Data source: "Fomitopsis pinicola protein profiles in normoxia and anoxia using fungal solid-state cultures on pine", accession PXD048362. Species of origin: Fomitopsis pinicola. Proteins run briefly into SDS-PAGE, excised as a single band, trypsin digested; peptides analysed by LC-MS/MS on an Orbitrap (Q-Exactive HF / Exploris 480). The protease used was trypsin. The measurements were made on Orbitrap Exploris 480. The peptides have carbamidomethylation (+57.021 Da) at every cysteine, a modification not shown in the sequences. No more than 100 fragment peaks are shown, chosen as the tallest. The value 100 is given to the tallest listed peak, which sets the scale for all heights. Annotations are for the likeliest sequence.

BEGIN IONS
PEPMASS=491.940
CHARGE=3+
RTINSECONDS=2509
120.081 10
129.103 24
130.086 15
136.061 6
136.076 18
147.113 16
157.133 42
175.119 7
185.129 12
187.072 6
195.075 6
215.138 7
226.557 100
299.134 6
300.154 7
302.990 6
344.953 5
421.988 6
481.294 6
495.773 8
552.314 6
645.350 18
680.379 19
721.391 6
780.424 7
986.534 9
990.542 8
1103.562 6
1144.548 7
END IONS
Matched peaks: y1-H2O 129.103; y1-NH3 130.086; Y immonium 136.076; y1 147.113; a2 157.133; b2 185.129; b3 300.154; y9++ 495.773; y10++ 552.314; y12++ 645.350; y9 990.542
Sequences that fit:
  AIDALGGRPLYAEK: fairly high, 90%
PTMs: none
Elemental formula: C66H108N18O20
Explained intensity: 44%
Measured neutral mass: 1472.798 Da
Order not shown by the fragments: A1-I2, G6-E13